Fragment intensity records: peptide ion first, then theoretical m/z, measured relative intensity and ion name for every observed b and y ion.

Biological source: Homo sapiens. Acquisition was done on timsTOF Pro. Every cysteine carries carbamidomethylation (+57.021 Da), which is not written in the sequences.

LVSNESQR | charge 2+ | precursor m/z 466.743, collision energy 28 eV
300.192 ... 46 "b3"; 303.178 ... 94 "y2";
390.210 ... 100 "y3"; 633.295 ... 49 "y5";
720.327 ... 67 "y6"; 819.396 ... 45 "y7"

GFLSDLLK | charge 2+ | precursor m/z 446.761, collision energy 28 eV
260.197 ... 40 "y2"; 373.281 ... 83 "y3";
488.308 ... 28 "y4"; 575.340 ... 63 "y5";
688.424 ... 100 "y6"

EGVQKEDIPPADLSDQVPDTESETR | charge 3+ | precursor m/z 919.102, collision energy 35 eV
276.167 ... 46 "y2"; 467.709 ... 44 "y8++";
492.241 ... 41 "y4"; 498.753 ... 77 "b9++";
582.798 ... 33 "b11++"; 621.284 ... 42 "y5";
682.302 ... 41 "y12++"; 696.854 ... 84 "b13++";
740.370 ... 86 "b14++"; 797.883 ... 64 "b15++";
837.358 ... 35 "y7"; 861.913 ... 51 "b16++";
899.447 ... 45 "b8"; 911.447 ... 64 "b17++";
928.929 ... 55 "y17++"; 934.411 ... 100 "y8";
996.500 ... 42 "b9"; 1033.480 ... 34 "y9";
1161.538 ... 31 "y10"; 1164.589 ... 19 "b11";
1276.565 ... 36 "y11"; 1363.597 ... 40 "y12"

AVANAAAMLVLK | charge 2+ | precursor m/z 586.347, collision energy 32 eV
260.197 ... 82 "y2"; 569.304 ... 21 "b7";
603.390 ... 100 "y5"; 674.427 ... 84 "y6";
745.464 ... 78 "y7"; 816.501 ... 52 "y8";
930.544 ... 84 "y9"; 1001.581 ... 54 "y10"

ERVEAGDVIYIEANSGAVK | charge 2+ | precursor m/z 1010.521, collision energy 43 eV
514.262 ... 37 "b4"; 575.315 ... 56 "y6";
646.352 ... 66 "y7"; 757.348 ... 29 "b7";
775.394 ... 92 "y8"; 856.416 ... 40 "b8";
1132.563 ... 100 "b10"; 1164.626 ... 50 "y11";
1374.690 ... 49 "b12"

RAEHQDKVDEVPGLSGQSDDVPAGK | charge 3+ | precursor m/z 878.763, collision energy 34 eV
357.188 ... 46 "b3"; 372.224 ... 49 "y4";
471.293 ... 38 "y5"; 494.247 ... 31 "b4";
540.265 ... 47 "b9++"; 586.320 ... 18 "y6";
604.786 ... 32 "b10++"; 622.306 ... 40 "b5";
654.321 ... 100 "b11++"; 664.328 ... 67 "y14++";
702.847 ... 19 "b12++"; 731.358 ... 56 "b13++";
787.900 ... 50 "b14++"; 788.378 ... 77 "y8";
831.416 ... 48 "b15++"; 865.427 ... 64 "b7";
973.458 ... 30 "y10"; 1024.985 ... 32 "b19++";
1060.491 ... 46 "y11"; 1082.499 ... 32 "b20++";
1132.033 ... 45 "b21++"; 1173.575 ... 36 "y12";
1230.596 ... 30 "y13"; 1327.649 ... 36 "y14"

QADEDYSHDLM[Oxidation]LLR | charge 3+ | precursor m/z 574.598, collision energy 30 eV
401.287 ... 81 "y3"; 457.250 ... 61 "y7++";
500.766 ... 100 "y8++"; 548.323 ... 27 "y4";
582.298 ... 50 "y9++"; 639.811 ... 47 "y10++";
661.407 ... 25 "y5"; 761.846 ... 76 "y12++";
776.433 ... 44 "y6"; 797.364 ... 49 "y13++";
946.354 ... 51 "b8"

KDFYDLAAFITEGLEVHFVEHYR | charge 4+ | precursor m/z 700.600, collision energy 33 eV
391.198 ... 59 "b3"; 494.243 ... 88 "y7++";
554.261 ... 51 "b4"; 604.284 ... 31 "y4";
693.352 ... 100 "y11++"; 757.873 ... 55 "y12++";
782.372 ... 46 "b6"; 808.397 ... 56 "y13++";
850.421 ... 32 "y6"; 853.409 ... 19 "b7";
857.422 ... 14 "b15++"; 864.939 ... 59 "y14++";
924.446 ... 20 "b8"; 938.473 ... 55 "y15++";
975.486 ... 18 "b17++"; 987.480 ... 51 "y7";
1071.515 ... 61 "b9"

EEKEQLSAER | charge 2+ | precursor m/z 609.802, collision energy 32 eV
259.092 ... 76 "b2"; 304.162 ... 100 "y2";
375.199 ... 88 "y3"; 462.231 ... 100 "y4";
575.315 ... 96 "y5"; 703.373 ... 52 "y6";
832.416 ... 85 "y7"; 960.511 ... 55 "y8"

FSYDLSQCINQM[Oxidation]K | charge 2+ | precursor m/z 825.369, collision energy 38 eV
513.198 ... 50 "b4"; 536.250 ... 52 "y4";
626.282 ... 78 "b5"; 649.334 ... 82 "y5";
713.314 ... 100 "b6"; 809.364 ... 91 "y6";
937.423 ... 42 "y7"; 1024.455 ... 25 "y8"